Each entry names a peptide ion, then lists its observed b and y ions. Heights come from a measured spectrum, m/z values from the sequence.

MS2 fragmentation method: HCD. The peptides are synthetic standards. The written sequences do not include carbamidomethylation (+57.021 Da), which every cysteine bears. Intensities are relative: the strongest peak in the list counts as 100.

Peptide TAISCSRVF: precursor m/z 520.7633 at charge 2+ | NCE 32
166.086/6.00 y1; 173.092/32.01 b2; 286.176/4.00 b3; 334.663/2.00 y5 2+; 373.208/1.00 b4; 378.179/2.00 y6 2+; 421.256/1.00 y3; 434.721/3.00 y7 2+; 508.288/9.00 y4; 668.318/23.00 y5
755.350/100.00 y6; 776.372/2.00 b7; 868.435/45.00 y7; 875.440/2.00 b8; 939.472/4.00 y8

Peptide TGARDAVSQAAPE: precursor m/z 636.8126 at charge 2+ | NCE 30
245.113/100.00 y2; 316.150/5.00 y3; 336.177/1.00 b7 2+; 443.723/8.00 b9 2+; 479.241/9.00 b10 2+; 514.760/1.00 b11 2+; 671.347/5.00 b7; 758.379/1.00 b8; 886.438/3.00 b9; 957.475/9.00 b10
1028.512/64.99 b11

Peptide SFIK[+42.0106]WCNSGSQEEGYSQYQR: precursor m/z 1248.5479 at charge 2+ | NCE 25
175.119/38.99 y1; 235.108/26.00 b2; 303.178/38.99 y2; 348.192/18.99 b3; 466.241/43.99 y3; 518.297/91.02 b4; 594.299/37.01 y4; 681.331/95.02 y5; 704.377/50.00 b5; 844.395/18.99 y6
864.407/27.00 b6; 901.416/100.00 y7; 978.450/9.00 b7; 989.903/45.00 y16 2+; 1030.459/50.98 y8; 1065.482/31.01 b8; 1074.956/71.00 y17 2+; 1122.504/8.00 b9; 1131.498/25.00 y18 2+; 1159.501/52.00 y9
1209.536/8.00 b10; 1287.560/25.00 y10; 1337.594/7.00 b11; 1374.592/22.00 y11; 1431.614/62.99 y12; 1466.637/8.00 b12; 1518.646/37.99 y13; 1595.679/11.00 b13; 1632.688/43.99 y14; 1792.719/41.99 y15
1978.798/37.01 y16

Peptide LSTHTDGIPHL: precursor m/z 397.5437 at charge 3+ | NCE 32
132.102/5.00 y1; 201.123/4.00 b2; 269.161/37.01 y2; 366.214/100.00 y3; 445.230/32.01 y8 2+; 479.298/1.00 y4; 495.754/6.00 y9 2+; 530.265/12.00 b10 2+; 536.319/8.00 y5; 539.270/17.00 y10 2+
540.278/3.00 b5; 651.346/9.00 y6; 712.326/38.99 b7; 752.394/24.00 y7; 825.410/2.00 b8; 889.453/4.00 y8

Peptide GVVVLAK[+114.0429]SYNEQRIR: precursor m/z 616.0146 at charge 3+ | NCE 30
157.097/9.00 b2; 175.119/2.00 y1; 256.166/20.00 b3; 355.234/5.00 b4; 489.759/2.00 y7 2+; 533.275/7.00 y8 2+; 572.363/1.00 y4; 654.344/16.00 y9 2+; 689.863/56.98 y10 2+; 746.405/100.00 y11 2+
795.939/74.02 y12 2+; 845.473/45.00 y13 2+

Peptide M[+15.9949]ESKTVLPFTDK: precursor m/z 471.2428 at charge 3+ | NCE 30
147.113/7.00 y1; 262.140/8.00 y2; 277.085/7.00 b2; 304.158/41.99 y5 2+; 346.668/2.00 b6 2+; 360.700/3.00 y6 2+; 363.187/23.00 y3; 364.117/2.00 b3; 403.210/1.00 b7 2+; 492.212/4.00 b4
510.256/21.00 y4; 593.260/8.00 b5; 607.309/100.00 y5; 692.328/22.00 b6; 720.393/7.00 y6; 805.412/4.00 b7; 819.461/2.00 y7; 920.509/2.00 y8

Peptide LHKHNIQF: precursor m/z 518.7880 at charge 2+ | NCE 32
166.086/50.98 y1; 251.150/100.00 b2; 294.145/27.00 y2; 315.677/26.00 b5 2+; 372.219/29.00 b6 2+; 436.248/46.00 b7 2+; 462.246/52.00 y7 2+; 630.347/32.01 b5; 658.331/15.00 y5; 743.431/56.98 b6
786.426/72.02 y6; 871.490/23.00 b7

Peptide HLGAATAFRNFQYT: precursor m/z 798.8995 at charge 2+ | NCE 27
251.150/100.00 b2; 283.129/4.00 y2; 308.172/7.00 b3; 379.209/14.00 b4; 411.187/1.00 y3; 450.246/10.00 b5; 520.275/1.00 b10 2+; 551.294/4.00 b6; 593.809/5.00 b11 2+; 622.331/4.00 b7
657.839/40.99 b12 2+; 730.370/3.00 y13 2+; 739.370/32.01 b13 2+; 769.399/2.00 b8; 828.400/4.00 y6; 925.500/2.00 b9; 975.468/7.00 y7; 1046.505/9.00 y8; 1147.553/13.00 y9; 1186.612/3.00 b11
1218.590/15.00 y10; 1289.627/8.00 y11; 1314.670/3.00 b12; 1346.649/91.99 y12; 1459.733/18.99 y13